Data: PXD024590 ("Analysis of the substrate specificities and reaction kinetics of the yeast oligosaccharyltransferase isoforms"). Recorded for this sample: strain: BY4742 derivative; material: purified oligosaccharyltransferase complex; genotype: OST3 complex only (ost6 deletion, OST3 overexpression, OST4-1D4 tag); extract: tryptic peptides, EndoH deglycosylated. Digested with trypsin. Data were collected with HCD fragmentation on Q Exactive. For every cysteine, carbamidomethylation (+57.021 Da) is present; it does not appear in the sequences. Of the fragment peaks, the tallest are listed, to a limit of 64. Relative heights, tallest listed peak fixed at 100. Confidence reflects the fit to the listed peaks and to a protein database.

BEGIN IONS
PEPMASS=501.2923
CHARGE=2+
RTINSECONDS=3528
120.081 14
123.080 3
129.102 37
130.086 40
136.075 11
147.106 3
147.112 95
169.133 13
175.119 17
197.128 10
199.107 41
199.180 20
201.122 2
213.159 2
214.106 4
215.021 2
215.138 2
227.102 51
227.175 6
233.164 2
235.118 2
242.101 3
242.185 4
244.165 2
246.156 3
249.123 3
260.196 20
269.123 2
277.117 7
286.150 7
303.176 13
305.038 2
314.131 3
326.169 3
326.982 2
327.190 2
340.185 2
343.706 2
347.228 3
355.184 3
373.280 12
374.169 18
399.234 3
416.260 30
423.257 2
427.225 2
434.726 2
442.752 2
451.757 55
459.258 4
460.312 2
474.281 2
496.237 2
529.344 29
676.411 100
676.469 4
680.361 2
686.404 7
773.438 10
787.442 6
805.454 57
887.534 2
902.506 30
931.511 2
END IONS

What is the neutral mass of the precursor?
1000.570 Da; that is (m/z − 1.00728) times 2.

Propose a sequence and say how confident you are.
VPEFILQR
Chance of being right: 0.99

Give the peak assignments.
676.411 is y5; 805.454 is y6; 451.757 is y7++; 227.102 is int PE; 199.107 is int PE-CO; 902.506 is y7; 416.260 is y3; 529.344 is y4; 199.180 is int IL-CO; 374.169 is int PEF; 175.119 is y1; 120.081 is imm. F; 169.133 is a2; 303.176 is y2; 197.128 is b2; 277.117 is int EF; 286.150 is y2-NH3; 787.442 is y6-H2O; 227.175 is int IL; 249.123 is int EF-CO; 326.169 is b3; 399.234 is y3-NH3; 442.752 is y7-H2O++

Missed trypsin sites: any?
Count: 0.

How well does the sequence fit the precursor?
m/z calculated: 501.2926. Resulting error: -0.5 ppm.

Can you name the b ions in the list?
b2 and b3.